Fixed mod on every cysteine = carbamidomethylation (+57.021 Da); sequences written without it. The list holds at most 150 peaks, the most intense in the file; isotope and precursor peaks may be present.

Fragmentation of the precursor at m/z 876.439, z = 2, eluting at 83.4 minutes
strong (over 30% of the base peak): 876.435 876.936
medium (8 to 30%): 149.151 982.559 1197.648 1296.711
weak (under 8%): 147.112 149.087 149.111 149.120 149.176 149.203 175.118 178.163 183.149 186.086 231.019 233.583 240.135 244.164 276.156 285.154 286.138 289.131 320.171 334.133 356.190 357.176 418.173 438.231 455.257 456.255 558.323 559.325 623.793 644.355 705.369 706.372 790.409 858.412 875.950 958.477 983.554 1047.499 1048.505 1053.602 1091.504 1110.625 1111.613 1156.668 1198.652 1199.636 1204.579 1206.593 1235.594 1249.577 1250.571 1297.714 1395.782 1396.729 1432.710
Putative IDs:
1. YRDLIEAADTIGQMR (prob. 90%)
Chemical formula: C74H122N22O25S | Cleavages seen: 6 of 14 | Protein: Conserved oligomeric Golgi complex subunit 1 (COG1, Q8WTW3) | Protein positions: 56-70 | Protein's organism: Homo sapiens | Measured neutral mass: 1750.863 Da | Order not shown by the fragments: Y1-R2, D3-L4, A7-D9, T10-M14
Assignments:
ion	m/z
y1	175.12
y2-NH3	289.13
b2	320.17
b3-NH3	418.17
y6	705.37
y6 13C	706.37
b6	790.41
precursor++	876.44
precursor++ 13C	876.94
b9	1047.50
b9 13C	1048.51
y10	1091.50
y11	1204.58
y13	1432.71

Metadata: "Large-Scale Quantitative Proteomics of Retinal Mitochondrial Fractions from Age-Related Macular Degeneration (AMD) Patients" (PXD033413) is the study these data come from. The sample is from Homo sapiens. Digest: trypsin. Acquired on Orbitrap Fusion Lumos.